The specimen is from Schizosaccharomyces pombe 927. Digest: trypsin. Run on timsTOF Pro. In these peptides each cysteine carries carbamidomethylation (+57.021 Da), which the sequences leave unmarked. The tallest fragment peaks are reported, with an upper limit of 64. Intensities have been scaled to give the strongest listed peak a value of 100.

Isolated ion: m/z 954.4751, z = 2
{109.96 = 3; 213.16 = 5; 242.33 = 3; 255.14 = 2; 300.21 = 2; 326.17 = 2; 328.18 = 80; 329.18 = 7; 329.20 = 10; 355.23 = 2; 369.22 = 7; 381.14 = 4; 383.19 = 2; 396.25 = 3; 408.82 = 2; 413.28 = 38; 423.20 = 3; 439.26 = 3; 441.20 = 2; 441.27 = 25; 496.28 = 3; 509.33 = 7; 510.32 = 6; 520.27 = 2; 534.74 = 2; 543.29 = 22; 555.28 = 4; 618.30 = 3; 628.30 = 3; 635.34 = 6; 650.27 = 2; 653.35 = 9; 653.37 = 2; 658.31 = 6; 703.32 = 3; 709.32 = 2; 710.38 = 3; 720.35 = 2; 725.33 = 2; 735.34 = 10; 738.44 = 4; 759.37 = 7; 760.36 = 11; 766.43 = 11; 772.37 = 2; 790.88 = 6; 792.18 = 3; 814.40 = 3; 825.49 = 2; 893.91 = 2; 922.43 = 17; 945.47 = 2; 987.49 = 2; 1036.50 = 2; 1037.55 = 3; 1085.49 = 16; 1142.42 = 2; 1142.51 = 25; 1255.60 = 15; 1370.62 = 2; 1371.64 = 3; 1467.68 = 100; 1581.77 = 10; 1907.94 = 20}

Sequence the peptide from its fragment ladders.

The precursor at m/z 954.4751 with charge 2+ has a neutral mass of 1906.936 Da.

We read the y series from the C-terminus, starting from water plus a proton (19.018):
y(n) 369.22: +350.20 = an unread stretch
y(n) 543.29: +174.07 = maybe S + S
y(n) 658.31: +115.02 = D
y(n) 759.37: +101.06 = T
y(n) 922.43: +163.06 = Y
y(n) 1085.49: +163.06 = Y
y(n) 1142.51: +57.02 = G
y(n) 1255.60: +113.09 = L/I
y(n) 1370.62: +115.02 = D
y(n) 1467.68: +97.06 = P
Difference between MH+ and the last y ion: 440.26 = an unread stretch

b series from the N-terminal end, starting value H+ (1.007):
b2 213.16: +212.15 = a gap, perhaps L/I + V
b3 328.18: +115.02 = D
b4 441.27: +113.09 = L/I
b6 653.35: +212.08 = a gap, perhaps D + P
b7 766.43: +113.08 = L/I

These singly charged ions give only part of the sequence: <212.15>DLPDLGYYTD<174.07><350.20>. L stands for leucine or isoleucine, which have the same mass.

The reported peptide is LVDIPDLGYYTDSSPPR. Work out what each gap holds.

LV accounts for the 212.15 gap (calc. 212.152).
SS accounts for the 174.07 gap (calc. 174.064).
PPR accounts for the 350.20 gap (calc. 350.207).
Total: 1906.931 Da calculated, 1906.936 Da from the precursor.

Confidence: 99%
Matched peaks:
b2: 213.16
y2-NH3: 255.14
b3: 328.18
y3: 369.22
int. PDLG: 383.19
a4: 413.28
int. DIPD: 441.20
b4: 441.27
y9-NH3 2+: 534.74
y5: 543.29
y11 2+: 628.30
b6-H2O: 635.34
b6: 653.35
y6: 658.31
int. PDLGYY: 709.32
y13-H2O 2+: 725.33
a7: 738.44
y7: 759.37
b7: 766.43
y14 2+: 790.88
y8: 922.43
precursor-H2O 2+: 945.47
y9: 1085.49
y10: 1142.51
y11: 1255.60
y12: 1370.62
y13: 1467.68
precursor: 1907.94